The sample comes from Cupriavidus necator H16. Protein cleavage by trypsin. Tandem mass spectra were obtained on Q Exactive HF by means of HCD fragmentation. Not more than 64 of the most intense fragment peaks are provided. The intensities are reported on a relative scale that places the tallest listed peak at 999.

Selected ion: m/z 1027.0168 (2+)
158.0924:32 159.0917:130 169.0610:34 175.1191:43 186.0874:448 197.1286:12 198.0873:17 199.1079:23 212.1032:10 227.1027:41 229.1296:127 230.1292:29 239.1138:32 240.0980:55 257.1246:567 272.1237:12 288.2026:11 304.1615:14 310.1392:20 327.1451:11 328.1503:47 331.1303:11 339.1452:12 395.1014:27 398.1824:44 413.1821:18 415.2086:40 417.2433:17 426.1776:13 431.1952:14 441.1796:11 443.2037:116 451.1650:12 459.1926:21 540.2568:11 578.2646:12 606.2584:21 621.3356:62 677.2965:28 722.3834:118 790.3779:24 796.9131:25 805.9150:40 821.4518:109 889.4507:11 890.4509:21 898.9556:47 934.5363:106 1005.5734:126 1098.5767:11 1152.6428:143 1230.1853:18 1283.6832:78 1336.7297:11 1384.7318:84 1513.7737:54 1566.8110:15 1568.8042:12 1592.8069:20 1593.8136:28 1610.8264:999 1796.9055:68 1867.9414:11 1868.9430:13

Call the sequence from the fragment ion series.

The 2+ precursor ion, m/z 1027.0168, has neutral mass 2052.019 Da.

y series | from C-terminus | start H2O + H+ (19.018):
y1 175.1191: +156.1013 = R
y2 304.1615: +129.0424 = E
y3 417.2433: +113.0818 = L/I
y5 621.3356: +204.0923 = a mass that would fit F + G
y6 722.3834: +101.0478 = T
y7 821.4518: +99.0684 = V
y8 934.5363: +113.0845 = L/I
y9 1005.5734: +71.0371 = A
y10 1152.6428: +147.0694 = F
y11 1283.6832: +131.0404 = M
y12 1384.7318: +101.0486 = T
y13 1513.7737: +129.0419 = E
y14 1610.8264: +97.0527 = P
y15 1796.9055: +186.0791 = W
y16 1867.9414: +71.0359 = A
From the last y ion to the whole peptide (MH+): 185.08 = a mass that would fit A + N, or G + Q

In the b series, reading runs from the N-terminus and begins at a proton (1.007):
b2 186.0874: +185.0801 = a mass that would fit A + N, or G + Q
b3 257.1246: +71.0372 = A
b4 443.2037: +186.0791 = W
b5 540.2568: +97.0531 = P

So far the sequence reads (185.0801 Da)AWPETMFALVT(204.0923 Da)LER, with masses in place of the unread parts. I and L are not distinguished.

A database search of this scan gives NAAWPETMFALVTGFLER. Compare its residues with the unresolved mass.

- NA: calculated 185.080, observed 185.0801
- GF: calculated 204.090, observed 204.0923
Total: 2052.014 Da calculated, 2052.019 Da from the precursor.

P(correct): 99%
Annotated peaks: 175.1191 (y1); 304.1615 (y2); 417.2433 (y3); 621.3356 (y5); 722.3834 (y6); 821.4518 (y7); 934.5363 (y8); 1005.5734 (y9); 1152.6428 (y10); 1283.6832 (y11); 1384.7318 (y12); 1513.7737 (y13); 1610.8264 (y14); 805.9150 (y14++); 1796.9055 (y15); 898.9556 (y15++); 1867.9414 (y16); 186.0874 (b2); 257.1246 (b3); 443.2037 (b4); 540.2568 (b5); 1592.8069 (y14-H2O); 796.9131 (y14-H2O++); 890.4509 (y15-NH3++); 169.0610 (b2-NH3); 239.1138 (b3-H2O); 240.0980 (b3-NH3); 426.1776 (b4-NH3); 158.0924 (a2); 229.1296 (a3); 415.2086 (a4); 199.1079 (internal-PE-CO); 227.1027 (internal-PE); 310.1392 (internal-PET-H2O); 328.1503 (internal-PET); 413.1821 (internal-WPE); 459.1926 (internal-PETM); 606.2584 (internal-PETMF); 677.2965 (internal-PETMFA); 159.0917 (Imm-W); 1593.8136 (y14-H2O M+1); 1868.9430 (y16 M+1)